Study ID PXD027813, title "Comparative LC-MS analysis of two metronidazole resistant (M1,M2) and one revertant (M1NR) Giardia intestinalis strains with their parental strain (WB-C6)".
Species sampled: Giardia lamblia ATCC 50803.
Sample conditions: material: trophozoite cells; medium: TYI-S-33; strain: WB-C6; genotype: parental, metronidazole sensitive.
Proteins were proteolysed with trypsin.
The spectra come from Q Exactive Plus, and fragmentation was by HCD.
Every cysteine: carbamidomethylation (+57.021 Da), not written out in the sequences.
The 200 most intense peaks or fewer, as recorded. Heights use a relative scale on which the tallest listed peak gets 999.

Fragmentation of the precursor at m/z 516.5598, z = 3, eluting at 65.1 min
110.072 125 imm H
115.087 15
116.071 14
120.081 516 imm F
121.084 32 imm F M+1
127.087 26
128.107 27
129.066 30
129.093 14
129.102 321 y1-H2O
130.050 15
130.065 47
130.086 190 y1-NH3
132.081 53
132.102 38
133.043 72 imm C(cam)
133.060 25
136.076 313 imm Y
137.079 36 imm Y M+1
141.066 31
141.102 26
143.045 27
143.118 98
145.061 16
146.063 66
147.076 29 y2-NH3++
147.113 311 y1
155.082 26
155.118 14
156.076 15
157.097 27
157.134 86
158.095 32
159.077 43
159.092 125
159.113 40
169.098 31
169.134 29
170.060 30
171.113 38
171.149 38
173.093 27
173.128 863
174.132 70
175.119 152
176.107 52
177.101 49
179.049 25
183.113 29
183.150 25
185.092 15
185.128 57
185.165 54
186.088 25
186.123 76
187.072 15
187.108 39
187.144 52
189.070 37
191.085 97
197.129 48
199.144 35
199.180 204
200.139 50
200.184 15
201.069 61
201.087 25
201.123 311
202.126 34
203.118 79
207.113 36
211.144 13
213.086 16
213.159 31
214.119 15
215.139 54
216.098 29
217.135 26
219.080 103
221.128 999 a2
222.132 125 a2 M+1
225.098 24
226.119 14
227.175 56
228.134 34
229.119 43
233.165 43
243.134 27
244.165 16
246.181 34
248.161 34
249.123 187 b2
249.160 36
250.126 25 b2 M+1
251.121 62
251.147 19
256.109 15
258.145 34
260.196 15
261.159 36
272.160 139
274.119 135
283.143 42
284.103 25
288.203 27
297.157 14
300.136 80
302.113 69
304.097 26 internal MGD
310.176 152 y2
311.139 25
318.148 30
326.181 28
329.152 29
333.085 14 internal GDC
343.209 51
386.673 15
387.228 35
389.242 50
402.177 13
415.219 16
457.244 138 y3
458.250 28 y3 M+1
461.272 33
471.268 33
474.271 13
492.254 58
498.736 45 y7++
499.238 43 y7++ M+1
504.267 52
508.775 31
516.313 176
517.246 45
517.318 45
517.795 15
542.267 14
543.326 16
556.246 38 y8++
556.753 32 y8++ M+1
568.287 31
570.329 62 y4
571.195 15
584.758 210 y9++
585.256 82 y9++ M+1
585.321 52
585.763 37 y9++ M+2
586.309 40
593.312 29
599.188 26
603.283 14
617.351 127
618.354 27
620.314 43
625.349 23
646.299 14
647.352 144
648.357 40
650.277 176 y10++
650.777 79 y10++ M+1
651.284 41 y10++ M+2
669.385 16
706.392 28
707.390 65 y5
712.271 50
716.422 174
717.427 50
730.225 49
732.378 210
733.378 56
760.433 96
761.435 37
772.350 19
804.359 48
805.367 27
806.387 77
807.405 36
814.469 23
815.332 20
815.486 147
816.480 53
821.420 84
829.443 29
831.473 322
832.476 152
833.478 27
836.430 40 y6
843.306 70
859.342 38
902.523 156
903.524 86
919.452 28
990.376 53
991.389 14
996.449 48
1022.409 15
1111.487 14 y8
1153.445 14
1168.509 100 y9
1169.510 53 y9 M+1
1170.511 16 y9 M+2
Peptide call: TFMGDCEHIFYK [0.99]
Mods: only the fixed ones; Error: -0.6 ppm; Backbone bonds with an ion: 10 of 11; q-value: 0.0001; Protein match: Uncharacterized protein (GL50803_009183, A8BEW2); Residues: 1114-1125; Neutral mass: 1546.658 Da
Likely co-fragmented peptide: SIALWNTVK, 2+, precursor 516.30. Ions: b2 201.123, y2 246.181, b3 272.160, y4 461.272, y5 647.352, y6 760.433, y7 831.473